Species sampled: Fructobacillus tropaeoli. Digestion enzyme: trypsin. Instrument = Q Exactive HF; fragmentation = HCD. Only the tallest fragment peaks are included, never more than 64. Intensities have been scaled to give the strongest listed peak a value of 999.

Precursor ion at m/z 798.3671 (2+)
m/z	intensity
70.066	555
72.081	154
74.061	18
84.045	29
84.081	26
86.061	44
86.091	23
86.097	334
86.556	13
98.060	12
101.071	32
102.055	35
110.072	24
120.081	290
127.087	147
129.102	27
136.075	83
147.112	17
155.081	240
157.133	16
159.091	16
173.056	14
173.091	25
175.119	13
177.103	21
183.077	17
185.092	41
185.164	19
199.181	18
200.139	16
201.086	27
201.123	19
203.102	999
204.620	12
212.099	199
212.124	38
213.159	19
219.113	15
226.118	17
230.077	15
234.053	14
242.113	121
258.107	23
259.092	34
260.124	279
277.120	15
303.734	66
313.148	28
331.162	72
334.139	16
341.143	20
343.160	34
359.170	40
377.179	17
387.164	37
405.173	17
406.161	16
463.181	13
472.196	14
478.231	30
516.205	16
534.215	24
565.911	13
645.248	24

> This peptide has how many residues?
Its length is 15 residues.

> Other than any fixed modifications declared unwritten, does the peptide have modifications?
Nope.

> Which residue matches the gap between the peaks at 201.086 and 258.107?
Delta = 57.021; match: glycine (G) (residue mass 57.021).

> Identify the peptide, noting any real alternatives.
  EAGFEELNDLFAGPS (confidence 0.99)

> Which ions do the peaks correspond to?
70.066 (imm(P)), 84.045 (imm(E-H2O)), 86.097 (imm(L/I)), 102.055 (a1), 120.081 (imm(F)), 127.087 (int GP-CO), 155.081 (int GP), 173.091 (a2), 183.077 (b2-H2O), 185.092 (y2-H2O), 201.086 (b2), 203.102 (y2), 219.113 (int FA), 226.118 (int AGP), 230.077 (int ND), 242.113 (y3-H2O), 258.107 (b3), 259.092 (int EE), 260.124 (y3), 313.148 (y4-H2O), 331.162 (y4), 334.139 (int GFE), 343.160 (int LND), 377.179 (a4), 387.164 (b4-H2O), 405.173 (b4), 406.161 (int FEE), 463.181 (int GFEE), 478.231 (y5), 516.205 (b5-H2O), 534.215 (b5), 645.248 (b6-H2O)

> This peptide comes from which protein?
Large ribosomal subunit protein uL10 (rplJ, A0A3F3HHF4), residues 67 to 81.

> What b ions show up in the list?
b2, b3, b4 and b5.

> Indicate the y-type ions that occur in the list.
y2, y3, y4 and y5.

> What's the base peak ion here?
That peak, m/z 203.102, is y2: the last 2 residues (PS), charge 1+.